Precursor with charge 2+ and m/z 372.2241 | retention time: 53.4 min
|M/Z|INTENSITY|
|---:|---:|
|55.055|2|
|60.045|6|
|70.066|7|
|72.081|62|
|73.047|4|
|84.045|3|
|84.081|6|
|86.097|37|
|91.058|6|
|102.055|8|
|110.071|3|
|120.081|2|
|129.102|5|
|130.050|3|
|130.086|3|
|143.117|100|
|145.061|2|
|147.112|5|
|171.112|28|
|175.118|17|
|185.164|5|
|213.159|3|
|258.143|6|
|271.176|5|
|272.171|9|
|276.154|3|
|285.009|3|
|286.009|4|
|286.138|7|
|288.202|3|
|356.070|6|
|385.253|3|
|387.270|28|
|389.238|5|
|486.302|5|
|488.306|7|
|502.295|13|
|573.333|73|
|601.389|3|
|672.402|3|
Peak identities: {"a(2)": 143.117, "y(5)": 573.333, "V immonium": 72.081, "L/I immonium": 86.097, "b(2)": 171.112, "y(3)": 387.270, "y(1)": 175.118, "y(4)": 502.295, "internal VAD": 286.138, "internal VI-CO": 185.164, "y(2)-NH3": 271.176, "y(2)": 288.202, "internal VI": 213.159, "y(6)": 672.402}
Putative peptide: AVADVIR [very strong]
Modifications: none
Chemical formula: C32H58N10O10
Calculated monoisotopic mass: 742.4337 Da
Precursor error: -0.1 ppm
Explained intensity: 76%
Neutral mass: 742.434 Da

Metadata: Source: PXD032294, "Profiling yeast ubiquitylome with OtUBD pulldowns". This sample is of Saccharomyces cerevisiae origin. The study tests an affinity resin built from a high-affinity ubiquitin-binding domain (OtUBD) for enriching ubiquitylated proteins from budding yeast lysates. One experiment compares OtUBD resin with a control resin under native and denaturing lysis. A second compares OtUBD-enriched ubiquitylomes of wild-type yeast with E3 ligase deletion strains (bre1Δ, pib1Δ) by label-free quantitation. Experimental condition: material: whole cell lysate, affinity pulldown eluate; medium: YPD; time: mid-exponential phase. Digestion enzyme: trypsin. Instrument | Q Exactive.